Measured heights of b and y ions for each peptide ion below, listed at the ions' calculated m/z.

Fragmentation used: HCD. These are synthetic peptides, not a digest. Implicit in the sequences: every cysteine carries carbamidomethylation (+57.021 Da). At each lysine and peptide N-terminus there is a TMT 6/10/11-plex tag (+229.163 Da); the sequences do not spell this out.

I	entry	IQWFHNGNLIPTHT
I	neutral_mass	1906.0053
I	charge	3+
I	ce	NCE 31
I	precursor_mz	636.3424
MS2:
(670.359 999) b9++
(613.817 679) b8++
(726.901 519) b10++
(455.225 500) y4
(804.461 360) b4
(257.124 310) y2
(528.285 250) b6++
(657.392 250) b3
(343.254 130) b1
(556.796 120) b7++
(568.309 70) y5
(966.500 70) y9
(471.313 60) b2
(552.283 60) y10++
(852.457 60) y8
(825.951 50) b12++
(941.519 50) b5
(358.172 40) y3
(681.393 20) y6
(775.427 20) b11++
(795.436 20) y7
(1103.559 20) y10
(120.066 10) y1
END

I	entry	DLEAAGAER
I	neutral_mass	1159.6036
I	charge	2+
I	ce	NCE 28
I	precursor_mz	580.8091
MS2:
(175.119 999) y1
(574.294 539) y6
(587.324 539) b3
(345.197 500) b1
(986.499 390) b8
(857.457 300) b7
(816.421 280) y8
(729.398 220) b5
(658.361 190) b4
(786.419 190) b6
(703.337 150) y7
(458.281 130) b2
(503.257 110) y5
(432.220 90) y4
END

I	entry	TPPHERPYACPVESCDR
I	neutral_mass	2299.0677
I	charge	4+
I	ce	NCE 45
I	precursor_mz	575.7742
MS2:
(331.218 999) b1
(175.119 939) y1
(666.251 889) y5
(537.209 509) y4
(604.325 410) b8++
(639.843 390) b9++
(862.372 300) y7
(765.320 250) y6
(474.267 220) b6++
(290.146 120) y2
(450.177 120) y3
(719.859 120) b10++
(403.219 100) b8+++
(331.695 90) b4++
(791.425 90) b5
(662.382 70) b4
(225.592 40) y3++
(426.898 40) b9+++
(522.793 40) b7++
END

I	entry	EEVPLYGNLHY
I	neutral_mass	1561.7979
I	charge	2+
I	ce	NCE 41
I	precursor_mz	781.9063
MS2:
(488.255 999) b2
(587.324 939) b3
(797.461 400) b5
(319.140 340) y2
(359.213 210) b1
(684.377 150) b4
(1131.588 110) b8
(1017.545 90) b7
(960.524 70) b6
(432.224 30) y3
(546.267 20) y4
(603.289 20) y5
END

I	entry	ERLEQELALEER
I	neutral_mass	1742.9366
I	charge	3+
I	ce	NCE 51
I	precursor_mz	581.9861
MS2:
(175.119 999) y1
(304.162 639) y2
(507.775 629) b6++
(359.213 260) b1
(258.161 250) b2++
(379.224 230) b4++
(443.253 200) b5++
(617.325 190) y5
(564.317 140) b7++
(546.288 120) y4
(1014.542 120) b6
(757.441 110) b4
(730.409 100) y6
(433.204 90) y3
(859.452 60) y7
(515.314 50) b2
(599.835 40) b8++
(885.499 40) b5
(314.703 30) b3++
(1127.626 30) b7
(1116.553 10) y9
(1229.637 10) y10
END

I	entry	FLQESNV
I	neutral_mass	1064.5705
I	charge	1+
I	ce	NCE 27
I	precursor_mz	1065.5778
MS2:
(747.424 999) b4
(618.381 819) b3
(490.323 709) b2
(377.239 599) b1
(948.499 509) b6
(834.456 480) b5
(689.346 70) y6
(576.262 40) y5
END

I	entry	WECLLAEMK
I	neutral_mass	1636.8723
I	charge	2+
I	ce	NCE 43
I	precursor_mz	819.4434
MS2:
(705.323 999) b3
(376.276 799) y1
(545.292 779) b2
(416.250 709) b1
(507.316 689) y2
(818.407 669) b4
(707.396 529) y4
(931.491 470) b5
(636.359 350) y3
(820.480 280) y5
(1002.528 230) b6
(1131.571 180) b7
(933.564 110) y6
(1093.595 90) y7
(1222.637 70) y8
(1262.611 30) b8
END

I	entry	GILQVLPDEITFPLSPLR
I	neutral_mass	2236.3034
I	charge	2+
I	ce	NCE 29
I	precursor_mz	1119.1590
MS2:
(1384.747 999) y12
(853.571 859) b6
(740.487 629) b5
(641.418 480) b4
(1497.831 460) y13
(1172.667 320) y10
(400.276 290) b2
(513.360 280) b3
(1596.900 210) y14
(682.425 200) y6
(1065.651 190) b8
(1838.042 160) y16
(1724.958 140) y15
(1555.893 110) b12
(1043.625 100) y9
(287.192 80) b1
(1194.693 80) b9
(829.493 70) y7
(930.541 70) y8
(385.256 60) y3
(1307.777 60) b10
(175.119 50) y1
(472.288 50) y4
(1408.825 50) b11
(1287.694 40) y11
(1853.062 30) b15
(1766.030 20) b14
(1951.126 20) y17
(585.372 10) y5
END